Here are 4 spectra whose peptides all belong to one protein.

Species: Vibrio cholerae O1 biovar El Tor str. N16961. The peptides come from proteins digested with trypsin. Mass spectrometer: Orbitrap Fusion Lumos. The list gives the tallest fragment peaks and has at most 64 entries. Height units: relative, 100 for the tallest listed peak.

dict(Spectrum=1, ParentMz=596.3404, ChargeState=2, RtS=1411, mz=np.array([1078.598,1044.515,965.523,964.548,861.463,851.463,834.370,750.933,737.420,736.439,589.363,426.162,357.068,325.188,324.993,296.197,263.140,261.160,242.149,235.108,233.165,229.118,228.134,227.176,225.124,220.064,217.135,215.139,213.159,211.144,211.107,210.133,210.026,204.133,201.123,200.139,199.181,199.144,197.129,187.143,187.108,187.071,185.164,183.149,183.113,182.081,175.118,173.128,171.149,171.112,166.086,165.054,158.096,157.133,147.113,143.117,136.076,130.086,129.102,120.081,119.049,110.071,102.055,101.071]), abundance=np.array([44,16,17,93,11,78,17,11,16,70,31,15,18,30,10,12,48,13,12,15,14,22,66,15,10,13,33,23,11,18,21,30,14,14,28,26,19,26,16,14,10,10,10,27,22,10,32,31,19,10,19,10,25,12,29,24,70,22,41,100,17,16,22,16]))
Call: INLDFSTLLR
Reliability: high, 99%
Other contenders: none
Peak identities: 120.081 (imm F), 964.548 (y_8), 851.463 (y_7), 736.439 (y_6), 228.134 (b_2), 1078.598 (y_9), 175.118 (y_1), 589.363 (y_5), 200.139 (a_2), 211.107 (b_2-NH3)

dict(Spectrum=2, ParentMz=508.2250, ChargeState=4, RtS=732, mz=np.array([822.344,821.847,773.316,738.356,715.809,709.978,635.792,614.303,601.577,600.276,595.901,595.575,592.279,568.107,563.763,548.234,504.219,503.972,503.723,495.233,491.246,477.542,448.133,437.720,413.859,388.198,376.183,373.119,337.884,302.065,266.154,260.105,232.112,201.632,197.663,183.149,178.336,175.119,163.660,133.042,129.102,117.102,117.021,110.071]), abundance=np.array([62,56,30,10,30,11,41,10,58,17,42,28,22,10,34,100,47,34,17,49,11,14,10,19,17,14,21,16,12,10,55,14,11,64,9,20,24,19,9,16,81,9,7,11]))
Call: KVC(+57.02)PDC(+57.02)SGHDEVDEARR
Reliability: high, 99%
Other contenders: none
Peak identities: 548.234 (y_14^3), 201.632 (y_3^2), 822.344 (y_14^2 M+1), 601.577 (y_15^3), 821.847 (y_14^2), 266.154 (y_4^2), 495.233 (y_8^2), 504.219 (parent-NH3^4 M+1), 635.792 (y_11^2), 563.763 (y_9^2), 503.972 (parent-NH3^4), 715.809 (y_12^2), 773.316 (y_13^2), 592.279 (y_10^2), 376.183 (y_9^3), 175.119 (y_1), 437.720 (y_7^2), 503.723 (parent-H2O^4), 600.276 (b_5), 373.119 (C(+57.02)PD internal), 133.042 (imm C(cam)), 477.542 (y_12^3), 388.198 (b_3), 260.105 (VC(+57.02) internal), 232.112 (VC(+57.02)-CO internal), 110.071 (imm H)

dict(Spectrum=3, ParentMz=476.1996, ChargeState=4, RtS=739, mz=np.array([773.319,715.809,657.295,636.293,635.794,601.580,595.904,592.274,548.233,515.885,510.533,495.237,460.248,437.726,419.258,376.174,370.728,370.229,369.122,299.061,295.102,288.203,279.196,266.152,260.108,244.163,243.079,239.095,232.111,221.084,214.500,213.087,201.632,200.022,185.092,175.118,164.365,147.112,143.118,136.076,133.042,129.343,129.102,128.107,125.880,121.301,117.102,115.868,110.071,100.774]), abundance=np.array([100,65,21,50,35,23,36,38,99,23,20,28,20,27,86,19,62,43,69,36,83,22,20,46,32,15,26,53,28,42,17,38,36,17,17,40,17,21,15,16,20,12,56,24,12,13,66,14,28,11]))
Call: VC(+57.02)PDC(+57.02)SGHDEVDEARR
Reliability: fairly high, 90%
Other contenders: none
Peak identities: 773.319 (y_13^2), 548.233 (y_14^3), 715.809 (y_12^2), 636.293 (y_11^2 M+1), 266.152 (y_4^2), 175.118 (y_1), 592.274 (y_10^2), 201.632 (y_3^2), 635.794 (y_11^2), 260.108 (b_2), 232.111 (a_2), 495.237 (y_8^2), 110.071 (imm H), 437.726 (y_7^2), 515.885 (y_13^3), 601.580 (y_15^3), 133.042 (imm C(cam)), 376.174 (y_9^3)

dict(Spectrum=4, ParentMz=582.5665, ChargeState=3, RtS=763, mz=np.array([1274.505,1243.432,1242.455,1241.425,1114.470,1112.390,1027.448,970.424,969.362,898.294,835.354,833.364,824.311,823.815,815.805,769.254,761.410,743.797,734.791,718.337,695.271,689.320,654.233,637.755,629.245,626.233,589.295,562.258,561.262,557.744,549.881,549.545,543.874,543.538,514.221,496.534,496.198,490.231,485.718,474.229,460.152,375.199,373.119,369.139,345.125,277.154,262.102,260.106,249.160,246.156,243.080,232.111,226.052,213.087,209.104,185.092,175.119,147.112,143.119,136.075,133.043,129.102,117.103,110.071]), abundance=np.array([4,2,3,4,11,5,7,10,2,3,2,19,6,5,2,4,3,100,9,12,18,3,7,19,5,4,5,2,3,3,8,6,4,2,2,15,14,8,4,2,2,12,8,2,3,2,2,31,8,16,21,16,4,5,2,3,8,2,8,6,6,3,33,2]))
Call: VC(+57.02)PDC(+57.02)SGHDEVDEAR
Reliability: high, 99%
Other contenders: none
Peak identities: 743.797 (y_13^2), 260.106 (b_2), 637.755 (y_11^2), 833.364 (y_7), 695.271 (y_12^2), 232.111 (a_2), 246.156 (y_2), 496.534 (y_13^3 M+1), 496.198 (y_13^3), 375.199 (y_3), 718.337 (y_6), 1114.470 (y_10), 970.424 (y_8), 734.791 (y_13-H2O^2), 373.119 (C(+57.02)PD internal), 175.119 (y_1), 490.231 (y_4), 549.881 (y_14^3 M+1), 1027.448 (y_9), 654.233 (PDC(+57.02)SGH internal), 549.545 (y_14^3), 824.311 (y_14^2 M+1), 133.043 (imm C(cam)), 589.295 (y_5), 823.815 (y_14^2), 213.087 (PD internal), 629.245 (y_11-NH3^2), 1274.505 (y_11), 485.718 (y_8^2), 557.744 (y_10^2), 185.092 (PD-CO internal), 460.152 (PDC(+57.02)S internal), 514.221 (y_9^2), 110.071 (imm H)

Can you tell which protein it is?
MSHA biogenesis protein MshE (VC_0405, Q9KUV7).

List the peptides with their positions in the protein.
INLDFSTLLR (370-379), KVCPDCSGHDEVDEARR (454-470), VCPDCSGHDEVDEAR (455-469), VCPDCSGHDEVDEARR (455-470).

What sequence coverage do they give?
The sequence coverage is 27 of 575 residues, equal to 5%.